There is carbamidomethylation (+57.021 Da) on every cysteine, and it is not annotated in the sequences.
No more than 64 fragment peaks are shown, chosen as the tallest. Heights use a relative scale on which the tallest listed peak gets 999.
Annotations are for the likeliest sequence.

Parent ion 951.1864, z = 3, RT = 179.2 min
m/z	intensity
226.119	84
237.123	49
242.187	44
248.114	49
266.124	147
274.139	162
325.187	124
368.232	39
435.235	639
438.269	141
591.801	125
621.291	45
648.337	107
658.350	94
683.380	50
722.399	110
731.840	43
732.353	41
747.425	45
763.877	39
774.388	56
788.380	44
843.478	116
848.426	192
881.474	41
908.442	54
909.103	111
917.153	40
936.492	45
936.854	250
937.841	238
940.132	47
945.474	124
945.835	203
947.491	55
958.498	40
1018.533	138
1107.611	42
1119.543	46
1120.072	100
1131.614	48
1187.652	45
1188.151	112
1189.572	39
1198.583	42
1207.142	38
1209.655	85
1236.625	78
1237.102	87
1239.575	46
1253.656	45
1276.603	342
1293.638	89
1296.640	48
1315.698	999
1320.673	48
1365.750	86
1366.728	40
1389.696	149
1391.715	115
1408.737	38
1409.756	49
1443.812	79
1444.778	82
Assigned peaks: 242.187 (internal KL); 325.187 (internal PGGL); 435.235 (y3); 591.801 (b11++); 621.291 (y5); 648.337 (b12++); 658.350 (y12++); 722.399 (y13++); 848.426 (y7); 947.491 (y8); 1018.533 (y9); 1107.611 (b21-NH3++); 1131.614 (y10); 1207.142 (y21++); 1315.698 (y12); 1391.715 (b13-NH3); 1408.737 (b13); 1443.812 (y13)
Peptide call: [Carbamyl]-APGGLSLHDYKLLKPSLAVNLADPYR
Confidence: probable
Next best: none close
Modified residues: carbamylation on the N-terminus
Precursor error: -0.6 ppm
Share of listed intensity explained: 43%
Bonds covered: 11 of 25
Residues the ladder does not order: A1-L5, S6-K11, P15-S16, N20-L21, A22-D23, P24-R26

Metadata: Species: Homo sapiens. Allele-specific transcription factor binding at colorectal cancer risk SNPs was mapped by DNA pulldown of nuclear extracts from colorectal cancer cell lines with reference or alternate allele oligonucleotides, followed by quantitative proteomics. The design compares the two alleles of each SNP, with rs1800734 studied in most depth across three cell lines. Experimental condition: strain: LoVo. Enzyme: trypsin. Note that fragmentation was by HCD.